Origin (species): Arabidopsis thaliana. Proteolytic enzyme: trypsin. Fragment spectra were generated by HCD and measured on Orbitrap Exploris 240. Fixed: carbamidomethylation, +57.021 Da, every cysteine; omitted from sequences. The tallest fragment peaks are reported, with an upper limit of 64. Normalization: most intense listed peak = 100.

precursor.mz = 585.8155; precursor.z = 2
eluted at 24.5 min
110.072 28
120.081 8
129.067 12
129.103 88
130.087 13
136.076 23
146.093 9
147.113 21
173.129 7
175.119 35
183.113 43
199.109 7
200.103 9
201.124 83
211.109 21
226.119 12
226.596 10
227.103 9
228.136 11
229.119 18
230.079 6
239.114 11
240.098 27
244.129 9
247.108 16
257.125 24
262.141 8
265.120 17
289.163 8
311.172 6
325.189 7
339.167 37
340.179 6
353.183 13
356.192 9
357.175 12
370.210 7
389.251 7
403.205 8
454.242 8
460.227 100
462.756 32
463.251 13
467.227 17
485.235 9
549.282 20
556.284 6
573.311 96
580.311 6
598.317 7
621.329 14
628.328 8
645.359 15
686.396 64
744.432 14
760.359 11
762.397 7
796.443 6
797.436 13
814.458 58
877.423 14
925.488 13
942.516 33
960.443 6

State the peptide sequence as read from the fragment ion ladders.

Precursor neutral mass is 1169.616 Da (m/z 585.8155, charge state 2+).

y series (read from the C-terminus; start 19.018, water plus a proton):
y1 175.119: +156.101 = R
y2 289.163: +114.044 = N
y3 403.205: +114.042 = N
y4 460.227: +57.022 = G
y5 573.311: +113.084 = L/I
y6 686.396: +113.085 = L/I
y7 814.458: +128.062 = Q
y8 942.516: +128.058 = Q
Spacing between the final y ion and MH+: 228.11 = possibly D + L/I, or E + V, or M + P (order not shown)

b ladder as read from the N-terminus, with a proton (1.007) as the base:
b2 229.119: +228.112 = possibly D + L/I, or E + V, or M + P (order not shown)
b3 357.175: +128.056 = Q
b4 485.235: +128.060 = Q
b5 598.317: +113.082 = L/I

These singly charged ions give only part of the sequence: [228.112]QQLLGNNR. I and L are not distinguished.

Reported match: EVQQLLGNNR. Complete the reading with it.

The gap of 228.112 is EV, calculated 228.111.
Calculated mass 1169.615 Da; observed 1169.616 Da.

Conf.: 0.99
Marked peaks:
  460.227 y4
  573.311 y5
  201.124 a2
  686.396 y6
  814.458 y7
  339.167 b3-H2O
  175.119 y1
  942.516 y8
  257.125 int(QQ)
  211.109 b2-H2O
  229.119 b2
  467.227 b4-H2O
  925.488 y8-NH3
  463.251 y8-NH3++
  357.175 b3
  228.136 int(VQ)
  356.192 int(VQQ)
  485.235 b4
  403.205 y3
  289.163 y2
  598.317 b5
  370.210 int(QQL)
  580.311 b5-H2O
  556.284 y5-NH3